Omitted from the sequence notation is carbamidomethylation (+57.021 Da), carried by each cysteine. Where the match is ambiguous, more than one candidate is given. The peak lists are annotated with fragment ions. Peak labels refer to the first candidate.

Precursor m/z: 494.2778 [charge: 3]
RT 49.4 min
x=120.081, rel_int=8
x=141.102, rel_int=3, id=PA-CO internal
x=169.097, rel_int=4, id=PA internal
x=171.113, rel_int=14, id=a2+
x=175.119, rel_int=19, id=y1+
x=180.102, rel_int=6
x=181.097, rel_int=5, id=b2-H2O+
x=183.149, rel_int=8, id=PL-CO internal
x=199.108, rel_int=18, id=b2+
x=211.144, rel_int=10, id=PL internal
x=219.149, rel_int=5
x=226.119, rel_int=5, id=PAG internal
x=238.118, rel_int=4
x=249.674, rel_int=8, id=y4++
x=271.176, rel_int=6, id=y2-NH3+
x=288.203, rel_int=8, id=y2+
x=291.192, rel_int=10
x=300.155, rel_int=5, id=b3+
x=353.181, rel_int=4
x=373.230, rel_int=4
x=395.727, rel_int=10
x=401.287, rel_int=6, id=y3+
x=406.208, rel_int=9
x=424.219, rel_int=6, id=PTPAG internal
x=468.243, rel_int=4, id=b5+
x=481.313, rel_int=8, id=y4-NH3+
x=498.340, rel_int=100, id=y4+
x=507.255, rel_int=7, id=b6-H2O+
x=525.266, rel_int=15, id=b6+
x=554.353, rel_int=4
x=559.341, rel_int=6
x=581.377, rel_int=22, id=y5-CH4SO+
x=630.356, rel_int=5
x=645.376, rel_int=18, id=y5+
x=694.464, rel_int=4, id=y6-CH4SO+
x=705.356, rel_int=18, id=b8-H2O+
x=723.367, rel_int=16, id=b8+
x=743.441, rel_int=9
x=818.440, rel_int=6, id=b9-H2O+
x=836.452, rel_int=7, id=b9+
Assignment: TPTPAGPTIM(+15.99)PLIR, 98%
Monoisotopic mass: 1479.8119 Da | Mass error: -0.2 ppm | Share of listed intensity explained: 81% | Taxon: Homo sapiens | Residues the ladder does not order: T1-P2, P4-A5, P7-T8

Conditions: The sample was obtained from Homo sapiens. Conditions of this sample: strain: THP-1; material: nuclear lysate; treatment: anti-QKI5 immunoprecipitation. The peptides come from proteins digested with trypsin. Acquisition: HCD on Q Exactive.